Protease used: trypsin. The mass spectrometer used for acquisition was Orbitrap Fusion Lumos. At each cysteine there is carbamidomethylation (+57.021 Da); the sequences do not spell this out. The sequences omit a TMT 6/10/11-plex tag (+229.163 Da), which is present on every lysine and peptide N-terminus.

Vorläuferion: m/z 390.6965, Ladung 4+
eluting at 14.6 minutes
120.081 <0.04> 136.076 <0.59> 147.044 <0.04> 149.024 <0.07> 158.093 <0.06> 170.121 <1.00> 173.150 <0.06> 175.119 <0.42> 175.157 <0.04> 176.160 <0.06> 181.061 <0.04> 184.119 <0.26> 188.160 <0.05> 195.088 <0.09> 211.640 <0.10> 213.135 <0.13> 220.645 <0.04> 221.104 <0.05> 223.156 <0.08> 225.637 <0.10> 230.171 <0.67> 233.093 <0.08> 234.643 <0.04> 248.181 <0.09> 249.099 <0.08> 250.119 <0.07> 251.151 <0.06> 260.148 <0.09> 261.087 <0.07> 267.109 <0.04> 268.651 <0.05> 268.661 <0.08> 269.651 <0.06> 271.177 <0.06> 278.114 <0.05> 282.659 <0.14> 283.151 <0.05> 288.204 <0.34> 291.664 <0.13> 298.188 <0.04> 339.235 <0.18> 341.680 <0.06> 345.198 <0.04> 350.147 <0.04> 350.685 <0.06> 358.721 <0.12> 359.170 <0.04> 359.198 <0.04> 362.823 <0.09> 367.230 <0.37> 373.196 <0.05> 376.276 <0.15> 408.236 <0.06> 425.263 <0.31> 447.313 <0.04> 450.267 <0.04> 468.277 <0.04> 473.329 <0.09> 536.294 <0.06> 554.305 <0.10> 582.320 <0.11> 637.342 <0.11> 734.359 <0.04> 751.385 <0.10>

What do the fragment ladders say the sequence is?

For precursor m/z 390.6965 and charge 4+: neutral mass 1558.757 Da.

Take water plus a proton (19.018) as the start and read the y series from the C-terminus:
y1 175.119: +156.101 = R
y2 288.204: +113.085 = L/I
y3 425.263: +137.059 = H
y4 554.305: +129.042 = E
From the last y ion up to MH+: 1005.46 = a gap (residues unknown)

b series, N-terminal residue first, counted from a proton (1.007):
b1 367.230: +366.223 = H with the terminal +229.16
b2 468.277: +101.047 = T
b3 582.320: +114.043 = N

From b 582.320, y 554.305 and the neutral mass: 424.15 = a gap (residues unknown)

The steps fix HTN{424.15}EHLR, where a mass stands for residues that they leave open. I and L are not distinguished.

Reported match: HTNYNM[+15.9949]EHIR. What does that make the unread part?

Gap 424.15 -> YNM[+15.9949] (424.142)
The whole peptide comes to 1558.751 Da, against 1558.757 measured.

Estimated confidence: 0.99
Fragment assignments: 175.119: y1, 288.204: y2, 425.263: y3, 213.135: y3²⁺, 554.305: y4, 367.230: b1, 184.119: b1²⁺, 468.277: b2, 234.643: b2²⁺, 582.320: b3, 291.664: b3²⁺, 373.196: b4²⁺, 158.093: y1-NH3, 271.177: y2-NH3, 408.236: y3-NH3, 536.294: y4-H2O, 268.651: y4-H2O²⁺, 637.342: y5-CH4SO, 751.385: y6-CH4SO, 450.267: b2-H2O, 225.637: b2-H2O²⁺, 282.659: b3-H2O²⁺, 283.151: b3-NH3²⁺, 339.235: a1, 223.156: internal HI-CO, 249.099: internal EH-H2O, 250.119: internal NY-CO, 251.151: internal HI, 267.109: internal EH, 278.114: internal NY, 136.076: imm(Y), 230.171: cleaved tag